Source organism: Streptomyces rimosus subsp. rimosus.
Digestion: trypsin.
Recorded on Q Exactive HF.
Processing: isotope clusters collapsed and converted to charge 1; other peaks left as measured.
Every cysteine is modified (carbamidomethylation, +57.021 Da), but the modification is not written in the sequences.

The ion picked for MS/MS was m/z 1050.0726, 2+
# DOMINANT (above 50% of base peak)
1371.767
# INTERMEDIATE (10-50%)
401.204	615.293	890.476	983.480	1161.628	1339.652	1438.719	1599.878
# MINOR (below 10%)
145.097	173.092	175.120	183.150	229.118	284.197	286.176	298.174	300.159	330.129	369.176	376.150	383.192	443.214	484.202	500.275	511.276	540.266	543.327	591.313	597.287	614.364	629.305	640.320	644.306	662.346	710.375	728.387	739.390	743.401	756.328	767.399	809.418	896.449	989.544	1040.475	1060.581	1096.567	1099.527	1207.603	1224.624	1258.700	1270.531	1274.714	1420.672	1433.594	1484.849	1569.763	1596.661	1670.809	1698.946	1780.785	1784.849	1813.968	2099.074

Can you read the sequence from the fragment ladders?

The neutral mass is 2098.131 Da for the 2+ precursor at m/z 1050.0726.

y series, read from the C-terminus, starting from water plus a proton (19.018):
y1 175.120: +156.102 = R
y(n) 543.327: +368.207 = unidentified residues
y(n) 614.364: +71.037 = A
y(n) 743.401: +129.037 = E
y(n) 890.476: +147.075 = F
y(n) 989.544: +99.068 = V
y(n) 1060.581: +71.037 = A
y(n) 1161.628: +101.047 = T
y(n) 1274.714: +113.086 = L/I
y(n) 1371.767: +97.053 = P
y(n) 1484.849: +113.082 = L/I
y(n) 1599.878: +115.029 = D
y(n) 1698.946: +99.068 = V
y(n) 1813.968: +115.022 = D
From the last y ion up to MH+: 285.17 = unidentified residues

b series read N-terminus first; origin at a proton (1.007):
b2 173.092: +172.085 = perhaps A + T (order unknown)
b3 286.176: +113.084 = L/I
b4 401.204: +115.028 = D
b5 500.275: +99.071 = V
b7 728.387: +228.112 = perhaps D + L/I, or E + V, or M + P (order unknown)

These singly charged ions give only part of the sequence: <172.085>LDVDLPLTAVFEA<368.207>R. L = Leu or Ile.

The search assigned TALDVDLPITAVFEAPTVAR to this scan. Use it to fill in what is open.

The gap of 172.085 is TA, calculated 172.085.
The gap of 368.207 is PTVA, calculated 368.206.
Total: 2098.131 Da calculated, 2098.131 Da from the precursor.

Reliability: confident
Fragment annotation:
mz,ion
175.120,y(1)
543.327,y(5)
614.364,y(6)
743.401,y(7)
890.476,y(8)
989.544,y(9)
1060.581,y(10)
1161.628,y(11)
1274.714,y(12)
1371.767,y(13)
1484.849,y(14)
1599.878,y(15)
1698.946,y(16)
1813.968,y(17)
173.092,b(2)
286.176,b(3)
401.204,b(4)
500.275,b(5)
728.387,b(7)
383.192,b(4)-H2O
597.287,b(6)-H2O
710.375,b(7)-H2O
145.097,a(2)
229.118,int LD
300.159,int ALD
330.129,int DVD
443.214,int LDVD